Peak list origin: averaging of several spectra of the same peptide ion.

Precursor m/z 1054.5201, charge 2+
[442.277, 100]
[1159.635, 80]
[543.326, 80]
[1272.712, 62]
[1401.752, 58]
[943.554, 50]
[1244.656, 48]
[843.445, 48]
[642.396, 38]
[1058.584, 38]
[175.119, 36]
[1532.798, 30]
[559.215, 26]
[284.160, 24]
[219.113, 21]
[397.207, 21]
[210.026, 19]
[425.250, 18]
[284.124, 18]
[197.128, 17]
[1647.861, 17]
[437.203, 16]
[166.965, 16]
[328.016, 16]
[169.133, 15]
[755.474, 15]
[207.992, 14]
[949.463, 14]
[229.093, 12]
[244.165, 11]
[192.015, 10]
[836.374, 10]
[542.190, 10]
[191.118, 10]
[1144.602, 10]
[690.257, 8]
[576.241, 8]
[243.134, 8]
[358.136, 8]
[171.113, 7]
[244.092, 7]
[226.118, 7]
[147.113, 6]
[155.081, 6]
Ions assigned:
175.119,y1
442.277,y4
543.326,y5
642.396,y6
755.474,y7
943.554,y9
1058.584,y10
1159.635,y11
1272.712,y12
1401.752,y13
1532.798,y14
219.113,b2
576.241,b5
425.250,y4-NH3
559.215,b5-NH3
690.257,b6-NH3
191.118,a2
155.081,internal PG
171.113,internal GL
229.093,internal NN
243.134,internal EL
244.092,internal EN
358.136,internal ENN
What it could be:
1. FAENNMELTDSTIVTPGLR, probability 99%
Modified residues: none | Molecular formula: C90H146N24O32S | Explained intensity: 66% | Cleavages seen: 12 of 18 | Species: Escherichia coli | Residues the ladder does not order: F1-A2, E3-N5, S11-T12, P16-L18

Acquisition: Species: Escherichia coli. Fragmentation technique: HCD.